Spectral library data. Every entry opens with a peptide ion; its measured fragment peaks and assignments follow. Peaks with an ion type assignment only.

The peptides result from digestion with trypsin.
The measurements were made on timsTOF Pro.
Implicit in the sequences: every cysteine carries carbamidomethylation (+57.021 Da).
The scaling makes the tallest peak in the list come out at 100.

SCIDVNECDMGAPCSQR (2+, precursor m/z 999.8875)
476.183 7 (b4),
557.233 3 (b5-H2O),
575.239 11 (b5),
647.289 57 (y5),
689.299 3 (b6),
718.331 5 (y6),
775.346 14 (y7),
818.327 4 (b7),
906.393 3 (y8),
990.882 3 (parent-H2O 2+),
1181.449 5 (y10),
1352.490 13 (b12),
1424.531 11 (y12),
1998.769 100 (parent)
Match confidence: confident

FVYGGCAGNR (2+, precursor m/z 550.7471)
417.216 13 (y4),
427.673 4 (y8 2+),
577.245 5 (y5),
634.275 16 (y6),
674.261 7 (y7-NH3),
691.288 66 (y7),
837.330 6 (y8-NH3),
854.351 100 (y8),
953.422 12 (y9)
Match confidence: confident

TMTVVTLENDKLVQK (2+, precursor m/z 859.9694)
275.170 2 (y2),
316.130 4 (b3-H2O),
334.142 4 (b3),
415.198 9 (b4-H2O),
433.213 6 (b4),
504.286 2 (a5),
514.265 3 (b5-H2O),
532.279 1 (b5),
615.312 2 (b6-H2O),
615.412 2 (y5),
693.407 4 (y12 2+),
730.438 2 (y6),
786.920 2 (b14 2+),
844.486 3 (y7),
875.449 2 (b8),
973.530 9 (y8),
1086.607 2 (y9),
1087.618 2 (y9 isotope),
1187.657 17 (y10),
1286.723 13 (y11),
1468.827 4 (y13-H2O),
1486.836 13 (y13),
1718.928 100 (parent)
Match confidence: confident